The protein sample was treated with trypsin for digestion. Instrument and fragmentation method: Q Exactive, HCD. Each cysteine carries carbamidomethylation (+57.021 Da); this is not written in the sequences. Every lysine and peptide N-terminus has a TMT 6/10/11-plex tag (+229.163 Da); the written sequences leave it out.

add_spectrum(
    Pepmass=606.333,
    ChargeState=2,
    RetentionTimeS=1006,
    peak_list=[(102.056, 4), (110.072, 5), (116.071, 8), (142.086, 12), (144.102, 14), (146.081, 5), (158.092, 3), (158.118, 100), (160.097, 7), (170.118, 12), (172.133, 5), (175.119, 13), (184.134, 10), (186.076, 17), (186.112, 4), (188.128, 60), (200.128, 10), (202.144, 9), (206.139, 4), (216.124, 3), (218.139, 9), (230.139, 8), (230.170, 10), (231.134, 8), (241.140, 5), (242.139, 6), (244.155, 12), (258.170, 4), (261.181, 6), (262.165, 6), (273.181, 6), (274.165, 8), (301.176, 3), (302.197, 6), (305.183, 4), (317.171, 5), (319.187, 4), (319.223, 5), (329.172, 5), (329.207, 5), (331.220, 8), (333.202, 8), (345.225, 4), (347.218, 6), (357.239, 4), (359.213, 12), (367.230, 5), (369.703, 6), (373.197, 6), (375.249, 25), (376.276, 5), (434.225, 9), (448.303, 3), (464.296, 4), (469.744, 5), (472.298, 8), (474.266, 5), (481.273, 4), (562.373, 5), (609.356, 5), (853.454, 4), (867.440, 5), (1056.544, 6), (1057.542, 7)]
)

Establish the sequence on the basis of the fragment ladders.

Converting the precursor at m/z 606.333 (2+) to neutral mass gives 1210.651 Da.

The y ladder begins at 19.018 (water plus a proton) and is read from the C-terminus:
y1 175.119: +156.101 = R
y3 345.225: +170.106 = a gap that could be A + V, or G + L/I
y4 474.266: +129.041 = E
y ion 853.454: +379.188 = unidentified residues
Gap between the last y ion and the whole peptide (MH+): 358.20 = E with the terminal +229.16

b series, N-terminal end first, starting from the mass of a proton (1.007):
b1 359.213: +358.206 = E with the terminal +229.16
b2 472.298: +113.085 = L/I
b3 609.356: +137.058 = H
b5 867.440: +258.084 = a mass that would fit E + E
MH+ minus water minus the last b ion: 326.21 = unidentified residues

Given the precursor mass, the b ion at 609.356 and the y ion at 474.266 break bonds that are 129.04 apart: E

Putting the steps together: ELHEE{170.106}R. This is not a full sequence. I and L are not distinguished.

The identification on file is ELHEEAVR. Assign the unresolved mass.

- AV: calculated 170.106, observed 170.106
Total: 1210.651 Da calculated, 1210.651 Da from the precursor.

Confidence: near certain, 99%
Assigned peaks: y1 175.119, b1 359.213, whole tag 230.170, b5^2 434.225, b2 472.298, a1 331.220, b4^2 369.703, b6^2 469.744, b5 867.440, b3 609.356, immonium H 110.072, y4 474.266, y7 853.454, immonium E 102.056, y3 345.225, y1-17 158.092